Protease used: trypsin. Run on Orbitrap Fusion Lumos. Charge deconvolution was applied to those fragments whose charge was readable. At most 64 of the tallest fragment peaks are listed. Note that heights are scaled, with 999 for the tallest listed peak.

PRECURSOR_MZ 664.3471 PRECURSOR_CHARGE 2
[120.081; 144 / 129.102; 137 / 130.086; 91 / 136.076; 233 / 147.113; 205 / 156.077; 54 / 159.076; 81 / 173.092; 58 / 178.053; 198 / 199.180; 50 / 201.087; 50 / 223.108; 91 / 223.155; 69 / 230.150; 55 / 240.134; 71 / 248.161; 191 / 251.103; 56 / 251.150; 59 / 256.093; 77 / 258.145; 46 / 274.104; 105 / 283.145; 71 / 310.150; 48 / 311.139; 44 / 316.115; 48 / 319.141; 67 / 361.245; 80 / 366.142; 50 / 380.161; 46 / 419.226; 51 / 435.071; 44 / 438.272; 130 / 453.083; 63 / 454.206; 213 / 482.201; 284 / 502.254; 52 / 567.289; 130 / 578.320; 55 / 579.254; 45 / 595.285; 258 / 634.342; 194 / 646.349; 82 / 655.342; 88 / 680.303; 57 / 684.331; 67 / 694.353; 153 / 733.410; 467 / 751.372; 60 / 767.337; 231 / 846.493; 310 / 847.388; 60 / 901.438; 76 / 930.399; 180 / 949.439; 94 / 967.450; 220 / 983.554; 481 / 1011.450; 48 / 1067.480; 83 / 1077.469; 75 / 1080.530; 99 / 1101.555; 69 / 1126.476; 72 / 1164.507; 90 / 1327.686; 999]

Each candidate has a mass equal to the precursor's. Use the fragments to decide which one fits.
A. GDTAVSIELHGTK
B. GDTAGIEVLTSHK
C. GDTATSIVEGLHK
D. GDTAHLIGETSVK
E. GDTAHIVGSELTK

GDTAHIVGSELTK, option E. The counts of b and y ions that match are 6 for A, 4 for B, 4 for C, 8 for D and 15 for E.

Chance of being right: 0.99
Peak labels: y1-H2O at 129.102, y1-NH3 at 130.086, y1 at 147.113, TA internal at 173.092, HI-CO internal at 223.155, y2-H2O at 230.150, y2 at 248.161, HI internal at 251.150, b3-H2O at 256.093, b3 at 274.104, TAH internal at 310.150, y3 at 361.245, a5 at 454.206, b5 at 482.201, a6 at 567.289, y11^2 at 578.320, b6 at 595.285, y6 at 634.342, prec-H2O^2 at 655.342, b7 at 694.353, y7 at 733.410, b8 at 751.372, y8 at 846.493, b10-H2O at 949.439, b10 at 967.450, y9 at 983.554, b11 at 1080.530, prec at 1327.686